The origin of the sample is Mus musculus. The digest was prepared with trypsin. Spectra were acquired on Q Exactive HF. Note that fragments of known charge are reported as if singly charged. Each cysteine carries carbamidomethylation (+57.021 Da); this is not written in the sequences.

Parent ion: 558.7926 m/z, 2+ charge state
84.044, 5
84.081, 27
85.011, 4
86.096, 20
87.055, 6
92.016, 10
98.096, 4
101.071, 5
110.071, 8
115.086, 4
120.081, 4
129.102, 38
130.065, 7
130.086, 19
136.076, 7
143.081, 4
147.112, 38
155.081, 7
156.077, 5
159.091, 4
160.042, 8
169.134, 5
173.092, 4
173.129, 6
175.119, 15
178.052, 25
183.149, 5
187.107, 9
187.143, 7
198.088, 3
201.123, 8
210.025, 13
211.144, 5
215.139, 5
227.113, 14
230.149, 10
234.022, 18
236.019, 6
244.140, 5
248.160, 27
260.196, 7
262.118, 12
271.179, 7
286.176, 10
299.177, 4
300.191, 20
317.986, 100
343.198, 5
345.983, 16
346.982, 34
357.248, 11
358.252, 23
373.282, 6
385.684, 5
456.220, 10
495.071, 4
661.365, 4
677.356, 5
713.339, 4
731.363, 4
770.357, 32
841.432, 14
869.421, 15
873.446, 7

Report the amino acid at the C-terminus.
Lysine, symbol K.

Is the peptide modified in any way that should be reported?
No modification to report.

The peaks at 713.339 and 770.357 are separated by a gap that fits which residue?
Difference 57.018, in line with glycine (G) (residue mass 57.021).

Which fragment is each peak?
y1 147.112; y2 248.160; y6 661.365; y8 873.446; b2 244.140; b4 456.220; b6 713.339; b7 770.357; b7 2+ 385.684; b8 869.421; y1-H2O 129.102; y1-NH3 130.086; y2-H2O 230.149; b2-NH3 227.113; a8 841.432; Imm-K-NH3 84.081; Imm-W 159.091

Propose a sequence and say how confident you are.
1. SRPDAWGVTK (99%)

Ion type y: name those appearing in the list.
y1, y2, y6 and y8.